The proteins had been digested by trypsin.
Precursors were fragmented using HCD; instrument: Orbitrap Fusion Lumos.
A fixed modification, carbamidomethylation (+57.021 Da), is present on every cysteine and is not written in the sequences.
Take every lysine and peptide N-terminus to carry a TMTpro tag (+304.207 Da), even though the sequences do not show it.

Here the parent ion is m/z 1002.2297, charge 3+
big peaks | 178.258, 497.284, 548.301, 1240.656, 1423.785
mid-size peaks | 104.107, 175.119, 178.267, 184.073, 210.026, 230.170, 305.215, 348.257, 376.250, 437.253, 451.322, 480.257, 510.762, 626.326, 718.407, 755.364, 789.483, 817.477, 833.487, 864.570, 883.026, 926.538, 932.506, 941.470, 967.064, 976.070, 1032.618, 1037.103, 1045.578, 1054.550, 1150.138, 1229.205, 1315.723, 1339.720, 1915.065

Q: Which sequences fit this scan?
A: AGDLGVDLTSKVSVISVEEPPQR, 0.99

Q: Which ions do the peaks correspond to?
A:
175.119,y1
305.215,whole tag
348.257,a1
376.250,b1
480.257,y4-NH3
497.284,y4
548.301,b3
626.326,y5
718.407,b5
755.364,y6
789.483,a6
817.477,b6
833.487,b11 2+
883.026,b12 2+
926.538,b13 2+
932.506,b7
941.470,y8
967.064,b14-H2O 2+
976.070,b14 2+
1032.618,b15 2+
1037.103,y16 2+
1045.578,b8
1054.550,y9
1229.205,y20 2+
1240.656,y11
1339.720,y12

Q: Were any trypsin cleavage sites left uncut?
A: 1, located after K11.

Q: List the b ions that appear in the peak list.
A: b1, b3, b5, b6, b7, b8, b11, b12, b13, b14 and b15.